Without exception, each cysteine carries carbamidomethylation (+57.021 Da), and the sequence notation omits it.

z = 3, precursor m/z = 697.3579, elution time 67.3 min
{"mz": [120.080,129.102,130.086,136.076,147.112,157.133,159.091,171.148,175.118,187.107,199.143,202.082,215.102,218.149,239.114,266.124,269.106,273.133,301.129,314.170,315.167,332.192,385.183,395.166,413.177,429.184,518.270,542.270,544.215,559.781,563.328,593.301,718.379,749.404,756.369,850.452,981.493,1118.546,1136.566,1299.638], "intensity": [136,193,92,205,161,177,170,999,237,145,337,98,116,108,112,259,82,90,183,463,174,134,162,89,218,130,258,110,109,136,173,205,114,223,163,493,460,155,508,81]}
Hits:
1. VVDVIGAHYPGTYTVWNAK, probability 99%
Mods: none
Elemental formula: C98H144N24O27
Precursor mass error: -5.5 ppm
Protein's organism: Mus musculus
Precursor neutral mass: 2089.052 Da
Residues whose order the peaks leave open: V4-H8, P10-Y13, T14-V15
Fragment ions: [(147.112, "y1"), (218.149, "y2"), (332.192, "y3"), (518.270, "y4"), (718.379, "y6"), (1136.566, "y10"), (1299.638, "y11"), (199.143, "b2"), (314.170, "b3"), (129.102, "y1-H2O"), (130.086, "y1-NH3"), (315.167, "y3-NH3"), (559.781, "y10-H2O^2+"), (171.148, "a2"), (187.107, "internal-VD-CO"), (215.102, "internal-VD"), (266.124, "internal-GAH"), (273.133, "internal-HY-CO"), (301.129, "internal-HY"), (429.184, "internal-GAHY"), (136.076, "imm. Y"), (159.091, "imm. W")]
Apparently also in the isolation window: SSTHMTWGALFR, 2+, precursor 697.33. Ions: y1 175.118, b4 413.177, b5 544.215, y5 563.328, y6 749.404, y7 850.452, y8 981.493, y9 1118.546

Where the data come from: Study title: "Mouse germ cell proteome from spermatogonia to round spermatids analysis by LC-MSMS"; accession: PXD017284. Species sampled: Mus musculus. Sample conditions: material: male germ cells; fraction: fraction 5. The enzyme used for digestion was trypsin. The instrument in this experiment was Q Exactive HF; ions were fragmented by HCD.